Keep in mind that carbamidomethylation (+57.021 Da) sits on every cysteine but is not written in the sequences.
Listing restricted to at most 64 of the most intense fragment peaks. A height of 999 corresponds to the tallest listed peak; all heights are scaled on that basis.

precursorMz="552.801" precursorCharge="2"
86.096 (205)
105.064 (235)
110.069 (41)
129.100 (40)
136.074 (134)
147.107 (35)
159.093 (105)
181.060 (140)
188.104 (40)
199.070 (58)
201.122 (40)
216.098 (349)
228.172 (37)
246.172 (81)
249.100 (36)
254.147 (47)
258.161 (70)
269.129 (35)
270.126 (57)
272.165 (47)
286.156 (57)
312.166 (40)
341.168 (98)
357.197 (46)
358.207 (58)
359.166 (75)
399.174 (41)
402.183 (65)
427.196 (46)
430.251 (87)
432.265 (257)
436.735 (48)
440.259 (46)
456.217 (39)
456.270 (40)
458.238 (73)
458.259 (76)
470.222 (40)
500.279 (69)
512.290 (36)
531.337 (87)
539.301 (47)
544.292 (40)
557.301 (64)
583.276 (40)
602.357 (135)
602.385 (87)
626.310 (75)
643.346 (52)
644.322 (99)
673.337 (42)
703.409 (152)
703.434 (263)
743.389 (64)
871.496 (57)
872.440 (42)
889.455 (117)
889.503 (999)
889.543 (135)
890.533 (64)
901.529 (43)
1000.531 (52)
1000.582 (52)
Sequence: SQWTAVWVK 99%
PTMs: none
Chemical formula: C53H77N13O13
Calculated monoisotopic mass: 1103.5764 Da
Backbone bonds with an ion: 5 of 8
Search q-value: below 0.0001
From protein: Serine incorporator 1 (SERINC1, Q9NRX5)
Residues: 418-426
Protein's organism: Homo sapiens
Measured neutral mass: 1103.587 Da
Stretches of unproven order: S1-Q2, W7-K9
Peak assignments: {"y_3": 432.265, "y_4": 531.337, "y_5": 602.357, "y_6": 703.409, "y_7": 889.503, "b_2": 216.098, "b_3": 402.183, "b_6": 673.337, "y_2-H2O": 228.172, "y_7-H2O": 871.496, "y_7-NH3²⁺": 436.735, "y_8-NH3": 1000.531, "y_8-H2O²⁺": 500.279, "b_2-NH3": 199.070, "a_2": 188.104, "p-NH3²⁺": 544.292, "internal-VW-CO": 258.161, "internal-TAV": 272.165, "internal-VW": 286.156, "internal-AVW": 357.197, "W immonium": 159.093}

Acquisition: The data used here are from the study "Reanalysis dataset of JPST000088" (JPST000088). The sample derives from Homo sapiens. Enzyme used for proteolysis: trypsin. Source instrument: TripleTOF 5600.